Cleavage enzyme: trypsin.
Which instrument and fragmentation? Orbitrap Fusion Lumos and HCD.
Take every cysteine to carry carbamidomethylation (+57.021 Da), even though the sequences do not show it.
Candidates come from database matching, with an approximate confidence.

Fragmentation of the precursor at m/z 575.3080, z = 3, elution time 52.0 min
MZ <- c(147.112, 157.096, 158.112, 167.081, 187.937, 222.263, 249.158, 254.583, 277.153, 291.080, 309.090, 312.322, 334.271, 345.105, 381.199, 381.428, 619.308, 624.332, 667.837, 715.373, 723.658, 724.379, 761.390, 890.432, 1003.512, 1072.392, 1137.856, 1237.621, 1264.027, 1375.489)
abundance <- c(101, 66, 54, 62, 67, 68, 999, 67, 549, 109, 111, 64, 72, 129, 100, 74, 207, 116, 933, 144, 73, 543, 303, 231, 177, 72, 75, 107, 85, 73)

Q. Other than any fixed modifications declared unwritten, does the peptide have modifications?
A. No, there is none to report.

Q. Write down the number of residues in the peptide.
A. 15 residues long.

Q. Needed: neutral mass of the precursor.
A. 1722.902 Da, obtained as 3 × (m/z − 1.00728).

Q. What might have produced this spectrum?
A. {"YILPSFIEHSSFGVK": "99%"}

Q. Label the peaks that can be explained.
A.
- 147.11: y1+
- 157.10: int. GV
- 249.16: a2+
- 277.15: b2+
- 381.20: y7++
- 619.31: y11++
- 624.33: y6+
- 667.84: y12++
- 715.37: y13-H2O++
- 724.38: y13++
- 761.39: y7+
- 890.43: y8+
- 1003.51: y9+
- 1237.62: y11+

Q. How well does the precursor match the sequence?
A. The theoretical m/z is 575.3066, which gives an error of +2.4 ppm.

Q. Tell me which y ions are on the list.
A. y1, y6, y7, y8, y9, y11, y12 and y13.

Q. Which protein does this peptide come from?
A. ATP-dependent Clp protease proteolytic subunit (clpP, I7GDX1), residues 18 to 32.